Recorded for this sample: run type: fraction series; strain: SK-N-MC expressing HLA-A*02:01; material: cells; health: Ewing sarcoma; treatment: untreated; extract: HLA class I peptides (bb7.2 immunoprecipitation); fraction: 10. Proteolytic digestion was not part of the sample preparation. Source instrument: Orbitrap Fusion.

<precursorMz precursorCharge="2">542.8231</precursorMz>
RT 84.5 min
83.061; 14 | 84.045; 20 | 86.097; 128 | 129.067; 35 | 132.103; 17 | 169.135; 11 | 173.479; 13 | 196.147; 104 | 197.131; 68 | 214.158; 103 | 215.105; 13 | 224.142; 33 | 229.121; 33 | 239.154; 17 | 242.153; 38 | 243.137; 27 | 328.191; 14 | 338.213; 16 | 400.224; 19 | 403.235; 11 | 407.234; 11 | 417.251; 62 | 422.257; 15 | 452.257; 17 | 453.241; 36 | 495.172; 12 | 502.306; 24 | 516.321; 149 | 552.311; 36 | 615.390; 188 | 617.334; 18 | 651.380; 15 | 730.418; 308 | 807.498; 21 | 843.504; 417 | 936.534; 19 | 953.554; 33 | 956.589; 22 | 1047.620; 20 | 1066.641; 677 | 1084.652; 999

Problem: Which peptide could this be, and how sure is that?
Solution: QILDVVREL (0.99)

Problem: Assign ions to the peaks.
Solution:
| m/z | ion |
|---|---|
| 132.103 | y1 +L |
| 417.251 | y3 +RE |
| 516.321 | y4 +V |
| 615.390 | y5 +V |
| 730.418 | y6 +D |
| 843.504 | y7 +L |
| 422.257 | y7++ |
| 956.589 | y8 +I |
| 242.153 | b2 +QI |
| 953.554 | b8 |
| 243.137 | y2-H2O |
| 400.224 | y3-NH3 |
| 224.142 | b2-H2O |
| 338.213 | b3-NH3 |
| 452.257 | b4-H2O |
| 453.241 | b4-NH3 |
| 552.311 | b5-NH3 |
| 651.380 | b6-NH3 |
| 936.534 | b8-NH3 |
| 214.158 | a2 |
| 1084.652 | parent |
| 215.105 | internal-DV |
| 229.121 | internal-LD |
| 328.191 | internal-LDV |
| 84.045 | Imm-E-H2O |
| 86.097 | Imm-L/I |

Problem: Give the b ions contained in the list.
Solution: b2 and b8.

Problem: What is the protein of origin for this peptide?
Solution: Protein zyg-11 homolog B (ZYG11B, Q9C0D3), residues 228 to 236.

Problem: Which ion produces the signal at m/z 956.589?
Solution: Ion: y8. m/z: 956.589. Corresponds to the last 8 residues (ILDVVREL), charge 1+.

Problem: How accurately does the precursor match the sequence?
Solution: A theoretical m/z of 542.8217 puts the error at +2.6 ppm.